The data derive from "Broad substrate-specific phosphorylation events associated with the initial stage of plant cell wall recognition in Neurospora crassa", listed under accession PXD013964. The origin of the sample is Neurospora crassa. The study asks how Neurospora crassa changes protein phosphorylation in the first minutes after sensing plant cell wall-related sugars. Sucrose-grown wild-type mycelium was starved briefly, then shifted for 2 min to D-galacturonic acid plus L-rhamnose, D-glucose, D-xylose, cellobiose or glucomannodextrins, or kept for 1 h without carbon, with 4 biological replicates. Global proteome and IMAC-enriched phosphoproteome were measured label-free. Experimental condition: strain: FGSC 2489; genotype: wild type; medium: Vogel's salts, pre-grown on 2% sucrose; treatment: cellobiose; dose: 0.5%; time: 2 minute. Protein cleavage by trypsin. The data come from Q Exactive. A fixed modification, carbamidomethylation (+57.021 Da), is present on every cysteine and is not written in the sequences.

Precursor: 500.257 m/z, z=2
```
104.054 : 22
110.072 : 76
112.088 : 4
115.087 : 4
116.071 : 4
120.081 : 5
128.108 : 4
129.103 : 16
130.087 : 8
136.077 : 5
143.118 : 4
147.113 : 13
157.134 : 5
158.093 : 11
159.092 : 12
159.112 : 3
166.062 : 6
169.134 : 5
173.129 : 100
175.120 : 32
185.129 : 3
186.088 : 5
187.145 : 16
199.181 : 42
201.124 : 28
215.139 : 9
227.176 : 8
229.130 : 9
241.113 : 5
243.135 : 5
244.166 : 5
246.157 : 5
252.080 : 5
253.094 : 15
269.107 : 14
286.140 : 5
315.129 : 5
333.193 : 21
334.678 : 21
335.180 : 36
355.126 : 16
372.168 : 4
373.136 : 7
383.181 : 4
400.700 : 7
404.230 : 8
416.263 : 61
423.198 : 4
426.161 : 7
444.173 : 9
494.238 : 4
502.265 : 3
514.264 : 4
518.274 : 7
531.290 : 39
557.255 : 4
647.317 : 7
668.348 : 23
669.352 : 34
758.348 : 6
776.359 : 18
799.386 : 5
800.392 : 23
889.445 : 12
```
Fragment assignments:
175.12  y1
246.16  y2
416.26  y4
531.29  y5
668.35  y6
334.68  y6(2+)
799.39  y7
201.12  b2
158.09  y1-NH3
229.13  y2-NH3
514.26  y5-NH3
173.13  a2
157.13  int. LA-CO
185.13  int. LA
241.11  int. MH-CO
253.09  int. HD
269.11  int. MH
286.14  int. DGL
423.20  int. HDGL
104.05  immonium M
110.07  immonium H
112.09  immonium R-NH3
Assignment: SLMHDGLAR
Confidence: 0.99
Lower-ranked matches: -
Monoisotopic mass: 998.4967 Da; Explained intensity: 54%; Cleavages seen: 6 of 8; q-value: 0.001; From protein: 40S ribosomal protein S12 (NCU06432, Q7RV74); Location: 40-48; Observed mass: 998.499 Da; Termini: one end was not made by the enzyme; Order taken from the database: S1-L2, G6-L7